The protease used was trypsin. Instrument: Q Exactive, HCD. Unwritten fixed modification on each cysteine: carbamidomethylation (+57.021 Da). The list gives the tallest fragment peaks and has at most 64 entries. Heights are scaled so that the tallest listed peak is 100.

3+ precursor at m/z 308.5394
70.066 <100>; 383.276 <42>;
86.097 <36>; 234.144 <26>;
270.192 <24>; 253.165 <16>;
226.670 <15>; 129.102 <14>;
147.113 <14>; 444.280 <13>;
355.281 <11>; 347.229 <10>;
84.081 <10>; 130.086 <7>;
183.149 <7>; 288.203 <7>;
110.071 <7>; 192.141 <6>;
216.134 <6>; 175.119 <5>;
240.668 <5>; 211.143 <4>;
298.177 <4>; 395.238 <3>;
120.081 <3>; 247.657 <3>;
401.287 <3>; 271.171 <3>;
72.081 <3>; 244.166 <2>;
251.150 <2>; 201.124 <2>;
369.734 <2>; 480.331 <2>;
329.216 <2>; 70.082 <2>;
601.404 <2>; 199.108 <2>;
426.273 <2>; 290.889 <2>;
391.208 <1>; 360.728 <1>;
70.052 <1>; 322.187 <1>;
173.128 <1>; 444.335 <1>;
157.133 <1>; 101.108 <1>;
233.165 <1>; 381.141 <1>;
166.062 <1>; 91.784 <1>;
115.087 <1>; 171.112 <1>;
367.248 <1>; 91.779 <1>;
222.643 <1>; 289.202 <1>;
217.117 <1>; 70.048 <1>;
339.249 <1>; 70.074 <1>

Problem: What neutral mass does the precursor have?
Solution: 922.596 Da, obtained as 3 × (m/z − 1.00728).

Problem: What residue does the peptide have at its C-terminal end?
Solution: Lysine, i.e. K.

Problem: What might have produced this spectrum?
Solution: LRLPPLSK - high, 99%

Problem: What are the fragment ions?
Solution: 70.066: P immonium, 84.081: K-NH3 immonium, 86.097: L/I immonium, 101.108: K immonium, 129.102: y1-H2O, 130.086: y1-NH3, 147.113: y1, 173.128: LS-CO internal, 183.149: LP-CO internal, 192.141: b3^2+, 201.124: LS internal, 211.143: LP internal, 216.134: y2-H2O, 217.117: y2-NH3, 222.643: y4^2+, 234.144: y2, 240.668: b4^2+, 253.165: b2-NH3, 270.192: b2, 271.171: y5^2+, 298.177: PLS internal, 329.216: y3-H2O, 347.229: y3, 355.281: a3, 383.276: b3, 426.273: y4-H2O, 444.280: y4, 480.331: b4

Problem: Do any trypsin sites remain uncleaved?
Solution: Yes; the enzyme missed 1, after R2.

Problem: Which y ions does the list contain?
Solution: y1, y2, y3, y4 and y5.

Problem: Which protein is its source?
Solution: Rhodopsin kinase GRK1 (Grk1, Q9WVL4), residues 39 to 46.